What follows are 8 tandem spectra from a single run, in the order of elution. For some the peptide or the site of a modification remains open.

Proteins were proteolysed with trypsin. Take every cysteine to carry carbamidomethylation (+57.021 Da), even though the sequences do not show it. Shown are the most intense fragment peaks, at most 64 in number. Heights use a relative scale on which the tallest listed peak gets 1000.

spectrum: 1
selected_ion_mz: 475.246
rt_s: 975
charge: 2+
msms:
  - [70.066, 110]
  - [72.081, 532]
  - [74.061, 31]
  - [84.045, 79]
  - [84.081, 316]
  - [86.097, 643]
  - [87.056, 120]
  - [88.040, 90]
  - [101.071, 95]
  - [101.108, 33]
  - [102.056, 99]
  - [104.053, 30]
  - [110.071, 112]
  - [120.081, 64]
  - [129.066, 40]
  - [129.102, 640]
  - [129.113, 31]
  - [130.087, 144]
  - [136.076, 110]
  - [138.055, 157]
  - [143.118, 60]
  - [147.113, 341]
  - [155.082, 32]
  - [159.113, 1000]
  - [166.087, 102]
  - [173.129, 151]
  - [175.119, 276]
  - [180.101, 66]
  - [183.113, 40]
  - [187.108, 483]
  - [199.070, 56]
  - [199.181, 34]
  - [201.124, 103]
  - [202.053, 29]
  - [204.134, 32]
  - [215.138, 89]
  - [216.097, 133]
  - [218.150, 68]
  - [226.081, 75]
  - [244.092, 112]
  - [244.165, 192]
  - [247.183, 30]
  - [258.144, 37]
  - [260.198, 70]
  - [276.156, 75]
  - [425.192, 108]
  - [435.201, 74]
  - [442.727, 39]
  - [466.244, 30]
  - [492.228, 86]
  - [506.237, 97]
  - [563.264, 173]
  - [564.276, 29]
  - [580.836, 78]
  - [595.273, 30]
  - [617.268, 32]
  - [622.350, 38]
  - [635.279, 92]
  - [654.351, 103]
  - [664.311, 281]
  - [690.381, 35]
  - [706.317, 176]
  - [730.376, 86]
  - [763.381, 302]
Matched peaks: 147.113 = y1 +K, 276.156 = y2 +E, 506.237 = y4 +TE, 635.279 = y5 +E, 763.381 = y6 +K, 187.108 = b2 +VS, 129.102 = y1-H2O, 130.087 = y1-NH3, 258.144 = y2-H2O, 617.268 = y5-H2O, 159.113 = a2, 466.244 = p-H2O++, 72.081 = V immonium, 74.061 = T immonium, 84.045 = E-H2O immonium, 84.081 = K-NH3 immonium, 101.108 = K immonium, 102.056 = E immonium
Candidate: VSKETEEK (prob. 70%)

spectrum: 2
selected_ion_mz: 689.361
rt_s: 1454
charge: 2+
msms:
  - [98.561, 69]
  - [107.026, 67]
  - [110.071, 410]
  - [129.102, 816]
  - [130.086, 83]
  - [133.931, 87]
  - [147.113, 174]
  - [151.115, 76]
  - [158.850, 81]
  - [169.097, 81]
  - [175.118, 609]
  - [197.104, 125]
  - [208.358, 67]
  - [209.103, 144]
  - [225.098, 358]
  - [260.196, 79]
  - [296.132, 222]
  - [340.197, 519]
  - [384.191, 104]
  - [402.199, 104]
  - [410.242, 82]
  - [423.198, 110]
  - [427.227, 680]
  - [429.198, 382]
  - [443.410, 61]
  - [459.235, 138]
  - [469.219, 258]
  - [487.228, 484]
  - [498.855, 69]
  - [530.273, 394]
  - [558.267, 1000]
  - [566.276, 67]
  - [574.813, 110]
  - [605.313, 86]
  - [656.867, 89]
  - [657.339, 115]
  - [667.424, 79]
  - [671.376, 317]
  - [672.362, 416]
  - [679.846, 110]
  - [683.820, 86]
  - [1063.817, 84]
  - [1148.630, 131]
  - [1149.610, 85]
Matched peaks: nothing assigned
Candidate: unidentified

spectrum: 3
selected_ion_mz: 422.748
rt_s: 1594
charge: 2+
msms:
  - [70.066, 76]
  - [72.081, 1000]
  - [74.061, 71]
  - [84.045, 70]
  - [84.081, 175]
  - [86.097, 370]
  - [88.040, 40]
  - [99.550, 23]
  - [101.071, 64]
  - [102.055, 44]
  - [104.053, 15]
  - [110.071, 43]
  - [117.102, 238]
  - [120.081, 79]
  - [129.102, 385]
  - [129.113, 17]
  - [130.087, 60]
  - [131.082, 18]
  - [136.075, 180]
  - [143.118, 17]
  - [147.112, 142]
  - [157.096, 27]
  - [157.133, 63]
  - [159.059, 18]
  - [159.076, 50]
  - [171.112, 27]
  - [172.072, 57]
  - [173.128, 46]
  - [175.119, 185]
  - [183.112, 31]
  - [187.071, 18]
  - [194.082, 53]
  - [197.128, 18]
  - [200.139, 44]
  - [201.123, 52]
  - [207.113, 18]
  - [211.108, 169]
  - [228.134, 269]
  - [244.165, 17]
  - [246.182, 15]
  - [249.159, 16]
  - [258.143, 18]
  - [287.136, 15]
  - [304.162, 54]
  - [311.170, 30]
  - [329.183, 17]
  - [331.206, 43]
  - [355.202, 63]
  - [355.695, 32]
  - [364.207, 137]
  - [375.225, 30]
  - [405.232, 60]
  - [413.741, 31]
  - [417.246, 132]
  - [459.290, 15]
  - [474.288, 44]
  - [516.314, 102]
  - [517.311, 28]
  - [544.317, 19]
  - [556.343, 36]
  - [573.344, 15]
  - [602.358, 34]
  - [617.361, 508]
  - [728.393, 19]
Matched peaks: 175.119 = y1 +R, 304.162 = y2 +E, 417.246 = y3 +I, 516.314 = y4 +V, 617.361 = y5 +T, 228.134 = b2 +VQ, 329.183 = b3 +T, 287.136 = y2-NH3, 728.393 = y6-NH3, 364.207 = y6-H2O++, 211.108 = b2-NH3, 311.170 = b3-H2O, 200.139 = a2, 413.741 = p-H2O++, 173.128 = int(TV-CO), 183.112 = int(TV-H2O), 201.123 = int(TV), 72.081 = V immonium, 74.061 = T immonium, 84.045 = E-H2O immonium, 86.097 = L/I immonium, 101.071 = Q immonium, 102.055 = E immonium, 129.113 = R immonium
Candidate: VQTVIER (prob. 80%)

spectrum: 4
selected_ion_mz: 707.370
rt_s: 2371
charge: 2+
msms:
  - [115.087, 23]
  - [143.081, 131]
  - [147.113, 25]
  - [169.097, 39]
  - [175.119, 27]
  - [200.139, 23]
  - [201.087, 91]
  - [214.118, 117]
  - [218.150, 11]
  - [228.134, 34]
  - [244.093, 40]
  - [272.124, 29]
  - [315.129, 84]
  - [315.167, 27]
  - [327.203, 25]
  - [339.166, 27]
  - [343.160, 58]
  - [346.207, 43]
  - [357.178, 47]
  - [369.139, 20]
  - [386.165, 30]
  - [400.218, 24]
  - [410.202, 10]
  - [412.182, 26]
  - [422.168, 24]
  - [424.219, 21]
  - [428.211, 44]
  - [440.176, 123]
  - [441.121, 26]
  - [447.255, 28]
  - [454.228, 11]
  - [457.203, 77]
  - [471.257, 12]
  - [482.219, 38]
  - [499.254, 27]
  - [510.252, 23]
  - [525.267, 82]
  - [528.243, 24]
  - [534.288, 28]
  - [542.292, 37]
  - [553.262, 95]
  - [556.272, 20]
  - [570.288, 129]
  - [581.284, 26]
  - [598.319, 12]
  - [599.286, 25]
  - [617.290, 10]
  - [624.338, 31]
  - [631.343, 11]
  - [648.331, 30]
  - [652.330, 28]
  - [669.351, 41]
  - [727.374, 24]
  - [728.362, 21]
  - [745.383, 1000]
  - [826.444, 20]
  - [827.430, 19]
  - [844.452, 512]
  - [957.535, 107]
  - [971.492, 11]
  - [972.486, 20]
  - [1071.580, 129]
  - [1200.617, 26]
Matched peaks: 147.113 = y1 +K, 745.383 = y6, 844.452 = y7 +V, 957.535 = y8 +L, 143.081 = b2 +AA, 386.165 = b4 +QD, 457.203 = b5 +A, 570.288 = b6 +L, 669.351 = b7 +V, 327.203 = y3-H2O, 727.374 = y6-H2O, 728.362 = y6-NH3, 826.444 = y7-H2O, 827.430 = y7-NH3, 369.139 = b4-NH3, 440.176 = b5-NH3, 553.262 = b6-NH3, 652.330 = b7-NH3, 115.087 = a2, 542.292 = a6, 244.093 = int(QD), 315.129 = int(AQD), 428.211 = int(QDAL)
Candidate: AAQDALVDRETPK (prob. 90%)
Bonds covered: 6 of 12

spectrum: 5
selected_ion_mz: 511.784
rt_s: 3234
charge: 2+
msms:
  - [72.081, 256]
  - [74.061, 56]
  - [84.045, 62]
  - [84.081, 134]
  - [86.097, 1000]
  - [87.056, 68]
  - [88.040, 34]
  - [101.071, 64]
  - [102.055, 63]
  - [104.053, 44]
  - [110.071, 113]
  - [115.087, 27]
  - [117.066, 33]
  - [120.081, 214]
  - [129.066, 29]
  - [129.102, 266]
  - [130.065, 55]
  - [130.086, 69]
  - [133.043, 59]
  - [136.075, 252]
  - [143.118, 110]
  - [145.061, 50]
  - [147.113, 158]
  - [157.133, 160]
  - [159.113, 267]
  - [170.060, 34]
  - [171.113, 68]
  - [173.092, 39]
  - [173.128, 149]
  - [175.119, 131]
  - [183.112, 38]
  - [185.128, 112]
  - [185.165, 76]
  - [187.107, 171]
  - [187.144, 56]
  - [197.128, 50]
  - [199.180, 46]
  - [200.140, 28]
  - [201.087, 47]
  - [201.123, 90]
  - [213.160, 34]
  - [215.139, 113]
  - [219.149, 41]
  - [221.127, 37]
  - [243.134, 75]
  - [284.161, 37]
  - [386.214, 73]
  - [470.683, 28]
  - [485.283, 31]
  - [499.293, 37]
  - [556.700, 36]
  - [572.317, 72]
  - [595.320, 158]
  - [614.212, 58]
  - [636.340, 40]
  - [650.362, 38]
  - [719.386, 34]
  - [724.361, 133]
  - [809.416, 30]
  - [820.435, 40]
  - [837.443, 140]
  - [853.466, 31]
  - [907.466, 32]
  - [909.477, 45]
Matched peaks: 175.119 = y1 +R, 650.362 = y5, 909.477 = y8 +AST, 185.128 = b2 +IA, 485.283 = y4-H2O, 820.435 = y7-H2O, 157.133 = a2, 74.061 = T immonium, 84.045 = Q-NH3 immonium, 86.097 = L/I immonium, 101.071 = Q immonium, 120.081 = F immonium
Candidate: IASTFQISR (prob. 50%)

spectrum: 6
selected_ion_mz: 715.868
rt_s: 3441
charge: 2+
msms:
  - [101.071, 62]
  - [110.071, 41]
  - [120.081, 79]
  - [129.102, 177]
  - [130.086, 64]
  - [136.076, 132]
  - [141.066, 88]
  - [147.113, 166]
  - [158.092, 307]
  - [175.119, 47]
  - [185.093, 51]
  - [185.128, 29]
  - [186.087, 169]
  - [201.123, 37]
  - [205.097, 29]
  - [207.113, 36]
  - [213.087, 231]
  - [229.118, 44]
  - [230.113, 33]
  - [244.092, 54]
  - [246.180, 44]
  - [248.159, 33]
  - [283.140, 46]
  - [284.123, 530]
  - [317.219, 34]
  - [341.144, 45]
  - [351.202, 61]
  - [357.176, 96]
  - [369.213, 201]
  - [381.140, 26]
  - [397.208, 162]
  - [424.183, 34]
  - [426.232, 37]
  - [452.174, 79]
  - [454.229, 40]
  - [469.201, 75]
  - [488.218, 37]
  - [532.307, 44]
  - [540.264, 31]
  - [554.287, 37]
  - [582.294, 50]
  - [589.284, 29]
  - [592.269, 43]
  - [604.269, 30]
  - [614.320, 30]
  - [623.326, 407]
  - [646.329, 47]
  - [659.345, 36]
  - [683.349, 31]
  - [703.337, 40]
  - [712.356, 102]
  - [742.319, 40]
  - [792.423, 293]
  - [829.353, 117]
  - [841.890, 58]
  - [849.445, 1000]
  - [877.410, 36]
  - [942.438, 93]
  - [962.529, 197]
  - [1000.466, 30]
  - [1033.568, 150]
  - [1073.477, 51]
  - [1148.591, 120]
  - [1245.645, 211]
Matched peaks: nothing assigned
Candidate: not identified

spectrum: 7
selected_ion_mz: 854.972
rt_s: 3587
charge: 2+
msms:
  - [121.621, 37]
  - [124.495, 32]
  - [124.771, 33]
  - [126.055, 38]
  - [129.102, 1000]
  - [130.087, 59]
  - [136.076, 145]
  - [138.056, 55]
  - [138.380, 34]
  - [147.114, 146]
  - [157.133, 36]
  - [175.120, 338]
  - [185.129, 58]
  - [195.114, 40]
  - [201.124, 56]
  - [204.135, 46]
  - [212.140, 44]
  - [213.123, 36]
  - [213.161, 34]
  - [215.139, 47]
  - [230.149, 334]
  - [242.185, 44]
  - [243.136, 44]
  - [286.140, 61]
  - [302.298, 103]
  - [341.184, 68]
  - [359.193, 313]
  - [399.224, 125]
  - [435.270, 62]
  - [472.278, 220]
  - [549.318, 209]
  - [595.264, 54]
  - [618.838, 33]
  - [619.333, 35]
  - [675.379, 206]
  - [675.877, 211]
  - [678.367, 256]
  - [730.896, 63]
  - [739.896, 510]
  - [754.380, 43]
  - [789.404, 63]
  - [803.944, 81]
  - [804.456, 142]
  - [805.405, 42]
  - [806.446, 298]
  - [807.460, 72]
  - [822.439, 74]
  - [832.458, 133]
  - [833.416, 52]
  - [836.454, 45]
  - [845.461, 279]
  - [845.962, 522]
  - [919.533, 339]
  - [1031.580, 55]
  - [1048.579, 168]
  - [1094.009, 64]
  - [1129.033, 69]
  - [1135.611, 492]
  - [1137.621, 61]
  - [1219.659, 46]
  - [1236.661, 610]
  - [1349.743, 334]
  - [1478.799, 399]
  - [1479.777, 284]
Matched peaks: nothing assigned
Candidate: no reliable match
Several fragments fit a peptide of similar m/z: TKELTSELKENFIR, 2+, precursor 854.47. Ions: 175.120 = y1, 230.149 = b2, 359.193 = b3, 435.270 = y3, 472.278 = b4, 549.318 = y4, 789.404 = b7, 806.446 = y6, 919.533 = y7, 1048.579 = y8, 1135.611 = y9, 1236.661 = y10, 1349.743 = y11

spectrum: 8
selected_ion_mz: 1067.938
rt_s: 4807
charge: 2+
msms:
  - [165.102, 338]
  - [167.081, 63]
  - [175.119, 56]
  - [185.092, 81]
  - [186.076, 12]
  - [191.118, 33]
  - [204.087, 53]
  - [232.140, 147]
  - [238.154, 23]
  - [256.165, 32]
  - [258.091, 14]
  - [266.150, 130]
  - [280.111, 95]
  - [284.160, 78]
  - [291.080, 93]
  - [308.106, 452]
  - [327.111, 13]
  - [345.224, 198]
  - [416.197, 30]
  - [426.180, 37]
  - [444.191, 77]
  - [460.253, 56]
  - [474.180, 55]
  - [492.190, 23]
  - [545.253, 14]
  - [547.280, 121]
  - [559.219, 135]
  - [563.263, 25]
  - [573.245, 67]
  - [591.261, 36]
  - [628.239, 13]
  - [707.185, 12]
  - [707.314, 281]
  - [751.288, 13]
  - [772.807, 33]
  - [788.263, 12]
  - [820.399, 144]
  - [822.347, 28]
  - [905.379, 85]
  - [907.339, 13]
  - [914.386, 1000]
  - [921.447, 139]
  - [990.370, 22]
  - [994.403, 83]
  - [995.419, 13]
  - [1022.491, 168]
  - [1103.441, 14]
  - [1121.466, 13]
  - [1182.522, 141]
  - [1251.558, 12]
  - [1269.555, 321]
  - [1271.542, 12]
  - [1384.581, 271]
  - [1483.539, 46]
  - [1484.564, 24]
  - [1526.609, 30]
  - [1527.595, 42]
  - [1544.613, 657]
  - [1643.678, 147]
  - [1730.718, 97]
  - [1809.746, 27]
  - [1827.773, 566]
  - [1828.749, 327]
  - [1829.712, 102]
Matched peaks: nothing assigned
Candidate: unidentified